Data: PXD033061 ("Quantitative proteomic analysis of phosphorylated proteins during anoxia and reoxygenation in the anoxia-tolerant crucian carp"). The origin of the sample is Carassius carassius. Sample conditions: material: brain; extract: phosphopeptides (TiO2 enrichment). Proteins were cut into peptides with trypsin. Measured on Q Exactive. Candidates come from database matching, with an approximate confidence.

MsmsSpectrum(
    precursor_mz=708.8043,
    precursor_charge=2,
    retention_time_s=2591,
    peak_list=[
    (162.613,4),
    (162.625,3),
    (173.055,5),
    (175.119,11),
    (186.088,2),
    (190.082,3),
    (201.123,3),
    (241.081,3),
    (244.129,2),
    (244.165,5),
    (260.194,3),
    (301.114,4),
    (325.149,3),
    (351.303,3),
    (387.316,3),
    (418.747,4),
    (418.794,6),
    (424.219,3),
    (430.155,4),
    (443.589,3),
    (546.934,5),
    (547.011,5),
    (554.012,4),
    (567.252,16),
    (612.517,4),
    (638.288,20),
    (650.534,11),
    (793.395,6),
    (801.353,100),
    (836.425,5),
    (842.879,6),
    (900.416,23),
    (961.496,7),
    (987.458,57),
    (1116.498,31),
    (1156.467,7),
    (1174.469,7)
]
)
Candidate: DGQESVYANYDR
Probability correct: 99%
Molecular formula: C59H85N17O24; Calculated mass: 1415.5953 Da; Precursor error: -0.9 ppm; Cleavages seen: 8 of 11; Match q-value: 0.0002; Precursor neutral mass: 1415.594 Da
Peak labels:
mz,ion
173.055,b2
175.119,y1
186.088,internal GQ
301.114,b3
430.155,b4
567.252,y4
638.288,y5
801.353,y6
900.416,y7
987.458,y8
1116.498,y9